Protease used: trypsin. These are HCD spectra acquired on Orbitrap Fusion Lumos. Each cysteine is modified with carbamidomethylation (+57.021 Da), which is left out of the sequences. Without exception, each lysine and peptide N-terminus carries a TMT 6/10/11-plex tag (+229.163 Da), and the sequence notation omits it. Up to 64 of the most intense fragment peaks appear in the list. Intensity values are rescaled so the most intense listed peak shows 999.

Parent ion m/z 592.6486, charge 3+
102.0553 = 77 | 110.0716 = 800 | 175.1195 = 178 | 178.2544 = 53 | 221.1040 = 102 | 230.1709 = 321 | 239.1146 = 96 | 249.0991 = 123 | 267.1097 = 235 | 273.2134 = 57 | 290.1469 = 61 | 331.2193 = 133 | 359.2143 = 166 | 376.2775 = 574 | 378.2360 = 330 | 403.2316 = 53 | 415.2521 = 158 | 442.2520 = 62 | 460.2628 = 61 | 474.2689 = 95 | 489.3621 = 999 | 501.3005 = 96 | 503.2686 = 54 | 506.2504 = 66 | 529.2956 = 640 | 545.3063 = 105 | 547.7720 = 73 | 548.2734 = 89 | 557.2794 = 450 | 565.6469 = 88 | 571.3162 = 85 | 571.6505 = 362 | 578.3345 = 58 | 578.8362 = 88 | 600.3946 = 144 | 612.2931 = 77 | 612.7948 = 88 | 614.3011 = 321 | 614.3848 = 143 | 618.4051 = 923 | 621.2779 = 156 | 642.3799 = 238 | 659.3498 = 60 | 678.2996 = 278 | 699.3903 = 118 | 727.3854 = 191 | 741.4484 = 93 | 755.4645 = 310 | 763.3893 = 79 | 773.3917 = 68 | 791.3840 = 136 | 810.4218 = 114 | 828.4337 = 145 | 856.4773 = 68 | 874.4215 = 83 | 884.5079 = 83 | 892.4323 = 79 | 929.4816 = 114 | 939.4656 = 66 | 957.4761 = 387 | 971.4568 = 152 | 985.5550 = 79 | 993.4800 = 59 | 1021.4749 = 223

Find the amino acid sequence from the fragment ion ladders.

A neutral mass of 1774.924 Da follows from the precursor at m/z 592.6486 with charge 3+.

y series, C-terminal residue first, counted from water plus a proton (19.018):
y1 376.2775: +357.2597 = K(+229.16)
y2 489.3621: +113.0846 = L/I
y3 618.4051: +129.0430 = E
y4 755.4645: +137.0594 = H
y5 884.5079: +129.0434 = E
y6 985.5550: +101.0471 = T
Remaining mass between the last y ion and MH+: 790.38 = an unassigned stretch

b series from the N-terminal end, starting value H+ (1.007):
b1 359.2143: +358.2070 = E with the terminal +229.16
b2 506.2504: +147.0361 = M(+15.99)
b3 621.2779: +115.0275 = a mass that would fit D
b4 678.2996: +57.0217 = G
b5 791.3840: +113.0844 = L/I
b6 892.4323: +101.0483 = T
b7 1021.4749: +129.0426 = E

Result: EM[+15.9949][gap 115.0275]GLTEHELK, incomplete where a mass is shown. Mass does not tell L from I, so L stands for either.

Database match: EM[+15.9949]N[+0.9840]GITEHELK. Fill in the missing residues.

N[+0.9840] accounts for the 115.0275 gap (calc. 115.027).
The peptide's calculated mass is 1774.918 Da.

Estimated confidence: 99%
Assigned peaks:
102.0553: E immonium
110.0716: H immonium
230.1709: whole tag
239.1146: int. EH-CO
249.0991: int. EH-H2O
267.1097: int. EH
331.2193: a1
359.2143: b1
376.2775: y1
378.2360: y4^2+
442.2520: b2-CH4SO
489.3621: y2
506.2504: b2
557.2794: b3-CH4SO
571.3162: precursor-CH4SO^3+
578.3345: y8^2+
600.3946: y3-H2O
614.3011: b4-CH4SO
618.4051: y3
621.2779: b3
678.2996: b4
727.3854: b5-CH4SO
755.4645: y4
763.3893: a5
791.3840: b5
828.4337: b6-CH4SO
874.4215: b6-H2O
884.5079: y5
892.4323: b6
957.4761: b7-CH4SO
985.5550: y6
993.4800: a7
1021.4749: b7